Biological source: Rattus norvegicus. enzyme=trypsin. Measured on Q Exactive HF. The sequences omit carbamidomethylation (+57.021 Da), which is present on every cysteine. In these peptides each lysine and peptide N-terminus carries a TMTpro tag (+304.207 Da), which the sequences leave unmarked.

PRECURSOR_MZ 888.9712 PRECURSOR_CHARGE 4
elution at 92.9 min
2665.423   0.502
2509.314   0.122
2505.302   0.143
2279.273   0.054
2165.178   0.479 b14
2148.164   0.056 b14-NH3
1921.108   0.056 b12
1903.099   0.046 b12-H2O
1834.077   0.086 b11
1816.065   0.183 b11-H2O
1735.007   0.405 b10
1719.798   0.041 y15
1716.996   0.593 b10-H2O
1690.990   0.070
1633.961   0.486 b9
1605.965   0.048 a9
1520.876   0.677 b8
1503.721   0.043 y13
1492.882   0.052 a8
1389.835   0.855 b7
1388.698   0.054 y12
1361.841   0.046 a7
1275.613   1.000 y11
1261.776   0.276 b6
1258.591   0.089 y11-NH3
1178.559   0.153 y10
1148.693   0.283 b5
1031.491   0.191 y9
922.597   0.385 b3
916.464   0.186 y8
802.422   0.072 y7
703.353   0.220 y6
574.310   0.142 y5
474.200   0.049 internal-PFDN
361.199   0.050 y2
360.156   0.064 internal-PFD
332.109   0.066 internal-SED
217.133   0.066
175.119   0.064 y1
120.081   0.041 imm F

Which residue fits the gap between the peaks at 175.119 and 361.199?
Gap of 186.080 observed, consistent with residue mass 186.079 for tryptophan (W).

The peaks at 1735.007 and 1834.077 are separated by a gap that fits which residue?
The residue mass of valine (V) is 99.068, which matches the gap of 99.070.

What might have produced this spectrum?
1. GQKPELQMLTVSEDLPFDNVEGGVWR (99%)

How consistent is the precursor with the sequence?
Using the theoretical m/z of 888.9718, one obtains an error of -0.6 ppm.